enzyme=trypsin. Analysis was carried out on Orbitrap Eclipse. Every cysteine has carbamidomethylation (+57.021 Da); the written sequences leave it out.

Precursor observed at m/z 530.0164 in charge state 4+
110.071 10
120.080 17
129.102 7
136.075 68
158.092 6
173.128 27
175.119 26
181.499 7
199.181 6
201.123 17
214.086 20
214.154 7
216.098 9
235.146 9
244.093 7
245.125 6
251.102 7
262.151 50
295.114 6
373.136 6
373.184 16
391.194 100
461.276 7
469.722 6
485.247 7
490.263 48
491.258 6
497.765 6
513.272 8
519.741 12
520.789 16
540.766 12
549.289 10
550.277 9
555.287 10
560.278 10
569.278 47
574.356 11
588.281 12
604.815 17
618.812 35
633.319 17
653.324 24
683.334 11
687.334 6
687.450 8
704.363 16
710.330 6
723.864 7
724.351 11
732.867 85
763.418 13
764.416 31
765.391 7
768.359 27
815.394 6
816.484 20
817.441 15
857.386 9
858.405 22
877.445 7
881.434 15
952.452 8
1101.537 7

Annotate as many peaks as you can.
391.19: y(3)
732.87: b(13)++
136.08: imm(Y)
262.15: y(2)
490.26: y(4)
569.28: b(10)++
618.81: b(11)++
173.13: a(2)
768.36: y(6)
175.12: y(1)
653.32: y(5)
201.12: b(2)
373.18: y(3)-H2O
881.43: y(7)
540.77: b(9)++
588.28: b(5)
724.35: b(13)-NH3++
110.07: imm(H)
560.28: b(10)-H2O++
952.45: b(8)
877.45: y(15)++
251.10: YS internal
723.86: b(13)-H2O++
765.39: y(13)++
245.13: y(2)-NH3
158.09: y(1)-NH3
815.39: b(7)

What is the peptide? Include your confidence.
VTYSHVQHQGVLDYVESR, 0.99